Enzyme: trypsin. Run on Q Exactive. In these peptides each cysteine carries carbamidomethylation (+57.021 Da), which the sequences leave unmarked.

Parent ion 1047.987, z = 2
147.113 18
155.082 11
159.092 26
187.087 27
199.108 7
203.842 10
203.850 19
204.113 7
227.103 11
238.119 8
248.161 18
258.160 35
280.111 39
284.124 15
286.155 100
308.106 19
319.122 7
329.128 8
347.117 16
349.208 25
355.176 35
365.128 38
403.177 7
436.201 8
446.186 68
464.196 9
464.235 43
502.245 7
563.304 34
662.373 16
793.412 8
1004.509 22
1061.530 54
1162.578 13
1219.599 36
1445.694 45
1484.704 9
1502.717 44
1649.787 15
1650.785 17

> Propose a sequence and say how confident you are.
VWCFGPEGTGPNMVVDTTK (prob. 99%)

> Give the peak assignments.
y1 147.113
internal GP 155.082
imm W 159.092
internal PE-CO 199.108
internal PE 227.103
y2 248.161
a2 258.160
internal CF-CO 280.111
internal GPE 284.124
b2 286.155
internal CF 308.106
internal WC-CO 319.122
internal WC 347.117
y3 349.208
internal CFG 365.128
b3 446.186
y4 464.235
y5 563.304
y6 662.373
y7 793.412
y9 1004.509
y10 1061.530
y11 1162.578
y12 1219.599
y14 1445.694
y15-H2O 1484.704
y15 1502.717
y16 1649.787
y16 isotope 1650.785

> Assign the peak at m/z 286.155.
For m/z 286.155, the assignment is b2: the first 2 residues (VW), charge 1+.